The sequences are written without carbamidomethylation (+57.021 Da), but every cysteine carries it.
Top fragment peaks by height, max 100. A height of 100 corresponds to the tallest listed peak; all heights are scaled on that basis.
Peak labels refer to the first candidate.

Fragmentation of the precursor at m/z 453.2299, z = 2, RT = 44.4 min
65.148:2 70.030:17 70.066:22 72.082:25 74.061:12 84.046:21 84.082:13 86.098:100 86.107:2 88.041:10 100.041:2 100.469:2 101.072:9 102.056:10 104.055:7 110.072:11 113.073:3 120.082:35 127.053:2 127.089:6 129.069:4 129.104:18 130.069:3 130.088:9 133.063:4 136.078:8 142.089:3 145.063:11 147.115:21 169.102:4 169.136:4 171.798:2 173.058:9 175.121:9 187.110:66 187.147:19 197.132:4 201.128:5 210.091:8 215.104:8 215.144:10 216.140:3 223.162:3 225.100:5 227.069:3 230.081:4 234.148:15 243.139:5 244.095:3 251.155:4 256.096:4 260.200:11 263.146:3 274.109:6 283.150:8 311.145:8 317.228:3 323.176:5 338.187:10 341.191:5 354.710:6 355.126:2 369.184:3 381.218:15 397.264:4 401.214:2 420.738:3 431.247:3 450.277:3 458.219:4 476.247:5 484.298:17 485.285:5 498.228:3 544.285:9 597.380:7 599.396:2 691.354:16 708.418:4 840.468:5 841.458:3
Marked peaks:
a2	187.110
Imm-F	120.082
Imm-V	72.082
y1	147.115
y1-H2O	129.104
y5	691.354
y2	234.148
y3	381.218
Imm-K-NH3	84.082
a1	88.041
y4	544.285
y1-NH3	130.088
Imm-Y	136.078
b2	215.104
Hits:
- DVFYFSK, 85%
Molecular formula: C45H60N8O12
Explained intensity: 35%
Cleavages seen: 5 of 6
Species: Homo sapiens
Precursor neutral mass: 904.445 Da
Cleavage: one end was not made by the enzyme
Residues the ladder does not order: D1-V2

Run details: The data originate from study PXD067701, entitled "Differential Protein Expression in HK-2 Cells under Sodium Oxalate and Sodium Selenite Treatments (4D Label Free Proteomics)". Species sampled: Homo sapiens. Sample conditions: strain: HK-2; material: cells; treatment: sodium oxalate. Cleaved with trypsin. The instrument in this experiment was Q Exactive; ions were fragmented by HCD.